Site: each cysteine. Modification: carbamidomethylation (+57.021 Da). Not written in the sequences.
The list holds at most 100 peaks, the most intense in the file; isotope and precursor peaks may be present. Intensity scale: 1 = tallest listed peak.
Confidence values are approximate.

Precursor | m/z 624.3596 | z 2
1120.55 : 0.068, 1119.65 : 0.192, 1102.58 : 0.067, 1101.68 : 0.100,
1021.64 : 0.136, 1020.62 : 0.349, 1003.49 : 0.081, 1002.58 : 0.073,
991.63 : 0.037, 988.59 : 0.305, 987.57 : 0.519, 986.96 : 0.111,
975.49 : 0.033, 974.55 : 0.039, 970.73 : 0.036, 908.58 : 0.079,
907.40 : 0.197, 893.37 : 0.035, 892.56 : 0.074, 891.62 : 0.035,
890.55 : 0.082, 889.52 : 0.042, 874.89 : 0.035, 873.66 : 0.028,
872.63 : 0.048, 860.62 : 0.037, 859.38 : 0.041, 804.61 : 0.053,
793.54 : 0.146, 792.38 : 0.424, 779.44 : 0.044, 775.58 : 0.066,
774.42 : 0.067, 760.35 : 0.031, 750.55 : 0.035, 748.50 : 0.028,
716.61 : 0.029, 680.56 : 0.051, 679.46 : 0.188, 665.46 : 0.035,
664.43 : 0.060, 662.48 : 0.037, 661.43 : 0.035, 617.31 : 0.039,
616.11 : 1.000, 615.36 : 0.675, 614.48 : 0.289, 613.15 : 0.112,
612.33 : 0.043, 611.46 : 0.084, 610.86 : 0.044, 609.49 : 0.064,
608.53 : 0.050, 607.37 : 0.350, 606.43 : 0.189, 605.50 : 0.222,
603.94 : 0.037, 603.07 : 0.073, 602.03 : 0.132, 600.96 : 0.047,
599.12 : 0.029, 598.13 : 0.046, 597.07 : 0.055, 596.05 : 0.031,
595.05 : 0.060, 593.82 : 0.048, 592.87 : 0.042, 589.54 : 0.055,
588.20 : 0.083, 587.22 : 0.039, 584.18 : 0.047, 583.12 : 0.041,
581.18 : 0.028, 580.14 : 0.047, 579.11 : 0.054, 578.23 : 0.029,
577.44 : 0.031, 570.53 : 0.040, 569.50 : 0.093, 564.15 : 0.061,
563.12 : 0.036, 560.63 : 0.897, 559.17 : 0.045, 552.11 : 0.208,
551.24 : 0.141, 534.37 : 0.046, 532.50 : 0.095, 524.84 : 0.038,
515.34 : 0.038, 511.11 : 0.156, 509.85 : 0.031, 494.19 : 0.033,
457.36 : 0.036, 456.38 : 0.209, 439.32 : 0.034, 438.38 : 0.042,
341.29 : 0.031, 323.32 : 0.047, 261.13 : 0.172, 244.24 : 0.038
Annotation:
m/z 261.13: y2
m/z 532.50: y4
m/z 679.46: y5
m/z 792.38: y6
m/z 907.40: y7
m/z 1020.62: y8
m/z 511.11: y8^2
m/z 1119.65: y9
m/z 560.63: y9^2
m/z 341.29: b3
m/z 456.38: b4
m/z 569.50: b5
m/z 716.61: b6
m/z 872.63: b7
m/z 987.57: b8
m/z 1101.68: b9
m/z 661.43: y5-H2O
m/z 774.42: y6-H2O
m/z 889.52: y7-H2O
m/z 890.55: y7-NH3
m/z 1002.58: y8-H2O
m/z 1003.49: y8-NH3
m/z 323.32: b3-H2O
m/z 438.38: b4-H2O
m/z 615.36: precursor-H2O^2
m/z 457.36: b4 iso1
m/z 570.53: b5 iso1
m/z 680.56: y5 iso1
m/z 793.54: y6 iso1
m/z 873.66: b7 iso1
m/z 891.62: y7-NH3 iso1
m/z 908.58: y7 iso1
m/z 988.59: b8 iso1
m/z 1021.64: y8 iso1
m/z 1120.55: y9 iso1
Leading candidate: KVLDIFRDNK (confidence 99%)
Formula: C56H94N16O16
Precursor error: +1.0 ppm
Explained intensity: 52%
Bonds covered: 9 of 9
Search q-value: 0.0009
Organism: Mus musculus
Measured neutral mass: 1246.705 Da

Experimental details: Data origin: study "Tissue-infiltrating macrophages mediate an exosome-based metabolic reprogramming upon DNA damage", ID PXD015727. The sample analysed here came from Mus musculus. The proteins were cleaved with trypsin. The spectra were recorded on LTQ Orbitrap. The fragment scans are low resolution (about ±0.5 m/z).